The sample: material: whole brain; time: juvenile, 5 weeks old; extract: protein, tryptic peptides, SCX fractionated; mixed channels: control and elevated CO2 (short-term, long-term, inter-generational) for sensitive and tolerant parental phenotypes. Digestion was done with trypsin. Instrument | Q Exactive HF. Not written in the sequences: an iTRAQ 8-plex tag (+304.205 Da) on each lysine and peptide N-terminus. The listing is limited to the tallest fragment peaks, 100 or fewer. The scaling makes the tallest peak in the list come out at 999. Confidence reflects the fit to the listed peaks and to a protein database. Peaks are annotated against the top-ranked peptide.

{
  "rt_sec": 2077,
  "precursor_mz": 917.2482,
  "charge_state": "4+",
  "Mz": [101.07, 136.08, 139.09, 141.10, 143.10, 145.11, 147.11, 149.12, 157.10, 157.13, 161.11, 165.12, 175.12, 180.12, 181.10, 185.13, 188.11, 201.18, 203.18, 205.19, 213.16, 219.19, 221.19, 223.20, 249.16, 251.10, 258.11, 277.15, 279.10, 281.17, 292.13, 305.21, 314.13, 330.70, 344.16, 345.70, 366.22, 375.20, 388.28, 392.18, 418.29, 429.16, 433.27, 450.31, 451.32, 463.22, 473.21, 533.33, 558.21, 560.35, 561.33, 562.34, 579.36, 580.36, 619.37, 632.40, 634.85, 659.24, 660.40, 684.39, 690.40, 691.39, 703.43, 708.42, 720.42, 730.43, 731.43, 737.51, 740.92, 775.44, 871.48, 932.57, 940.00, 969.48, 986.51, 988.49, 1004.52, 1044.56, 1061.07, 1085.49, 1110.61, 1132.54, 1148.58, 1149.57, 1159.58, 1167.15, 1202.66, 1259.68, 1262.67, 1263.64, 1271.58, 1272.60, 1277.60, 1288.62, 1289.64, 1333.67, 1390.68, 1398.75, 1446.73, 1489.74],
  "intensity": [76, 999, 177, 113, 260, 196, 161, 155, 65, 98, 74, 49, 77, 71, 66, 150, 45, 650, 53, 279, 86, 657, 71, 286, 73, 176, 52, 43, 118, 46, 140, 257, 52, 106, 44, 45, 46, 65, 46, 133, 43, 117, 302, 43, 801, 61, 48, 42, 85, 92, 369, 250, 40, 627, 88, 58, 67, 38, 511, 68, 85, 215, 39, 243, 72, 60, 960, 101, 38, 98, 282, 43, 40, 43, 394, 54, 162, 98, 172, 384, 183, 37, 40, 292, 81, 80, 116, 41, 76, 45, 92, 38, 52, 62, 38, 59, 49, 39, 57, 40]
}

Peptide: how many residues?
The peptide is 24 residues long.

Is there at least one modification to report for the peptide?
Negative.

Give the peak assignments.
  101.07 immonium Q
  136.08 immonium Y
  157.13 LA-CO internal
  185.13 LA internal
  213.16 LV internal
  249.16 LY-CO internal
  251.10 YD-CO internal
  258.11 QE internal
  277.15 LY internal
  279.10 YD internal
  292.13 YQ internal
  305.21 intact tag
  314.13 PTD internal
  345.70 y3-H2O²⁺
  392.18 LYD internal
  429.16 PTDD internal
  433.27 b1
  451.32 y1
  463.22 ALYD internal
  533.33 a2
  558.21 PTDDE internal
  561.33 b2
  562.34 y2-H2O
  580.36 y2
  619.37 GKE internal
  632.40 a3
  660.40 b3
  690.40 y3-H2O
  691.39 y3-NH3
  703.43 a4
  708.42 y3
  720.42 ETGK internal
  731.43 b4
  871.48 y4
  940.00 b12²⁺
  969.48 y5-NH3
  986.51 y5
  1004.52 b13²⁺
  1044.56 b7
  1061.07 b14²⁺
  1110.61 b15²⁺
  1132.54 y6-NH3
  1149.57 y6
  1159.58 b8
  1167.15 b16²⁺
  1202.66 b17²⁺
  1262.67 y7
  1271.58 b9-NH3
  1288.62 b9
  1333.67 y8

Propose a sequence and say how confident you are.
QQVAPTDDETGKELVLALYDYQEK
Assignment confidence: very high, 99%

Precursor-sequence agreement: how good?
Against the calculated m/z of 917.2474, the error is +0.9 ppm.

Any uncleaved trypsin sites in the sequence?
1 missed, following K12.

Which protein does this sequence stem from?
Spectrin alpha chain, non-erythrocytic 1 (A0A3Q1EVZ1), residues 884 to 907.